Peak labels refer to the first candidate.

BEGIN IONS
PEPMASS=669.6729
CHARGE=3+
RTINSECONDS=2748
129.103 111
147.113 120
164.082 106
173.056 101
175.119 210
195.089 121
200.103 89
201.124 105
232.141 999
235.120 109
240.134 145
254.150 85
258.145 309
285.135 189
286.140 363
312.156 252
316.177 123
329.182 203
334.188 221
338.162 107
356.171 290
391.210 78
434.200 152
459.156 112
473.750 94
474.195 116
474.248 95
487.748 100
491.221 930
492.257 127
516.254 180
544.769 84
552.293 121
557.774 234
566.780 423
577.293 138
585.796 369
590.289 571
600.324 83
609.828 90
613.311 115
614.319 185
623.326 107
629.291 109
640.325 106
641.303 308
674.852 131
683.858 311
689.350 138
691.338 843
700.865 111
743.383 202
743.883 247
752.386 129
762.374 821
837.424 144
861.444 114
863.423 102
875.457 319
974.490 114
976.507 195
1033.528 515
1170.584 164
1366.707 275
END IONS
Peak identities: 175.12 y_1, 232.14 y_2, 434.20 y_4, 491.22 y_5, 590.29 y_6, 691.34 y_7, 762.37 y_8, 875.46 y_9, 976.51 y_10, 1033.53 y_11, 1170.58 y_12, 585.80 y_12++, 1366.71 y_14, 683.86 y_14++, 752.39 y_15++, 861.44 y_17++, 173.06 b_2, 286.14 b_3, 641.30 b_6, 837.42 b_8, 974.49 b_9, 487.75 b_9++, 516.25 b_10++, 566.78 b_11++, 623.33 b_12++, 474.20 y_5-NH3, 674.85 y_14-H2O++, 743.38 y_15-H2O++, 557.77 b_11-H2O++, 614.32 b_12-H2O++, 258.15 a_3, 613.31 a_6, 195.09 int HG, 201.12 int TV, 235.12 int HP, 285.14 int FH, 329.18 int ATVG, 334.19 int HPV, 356.17 int AFH, 391.21 int PVHG, 492.26 int PVHGT, 743.88 y_15-H2O++ 13C
Likeliest peptide: N[+0.9840]GIAFHPVHGTLATVGSDGR - very high
Modified residues: deamidation on N1
Theoretical neutral mass: 2005.9970 Da
Matched intensity: 82%
Bonds covered: 15 of 19
Protein: mRNA export factor RAE1 (RAE1, P78406)
Residues: 277-296
Taxon: Homo sapiens
Precursor neutral mass: 2005.997 Da
Residues the ladder does not order: N1-G2, A4-F5, P7-V8, S17-D18

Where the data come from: The biological material was derived from Homo sapiens. Sample details: clinical group: histologically normal; time: adult; material: CD4+ T cells; extract: basic reversed-phase peptide fractionation; method: basic reversed-phase fractionation, LTQ Orbitrap Elite; fraction: 22. These are HCD spectra.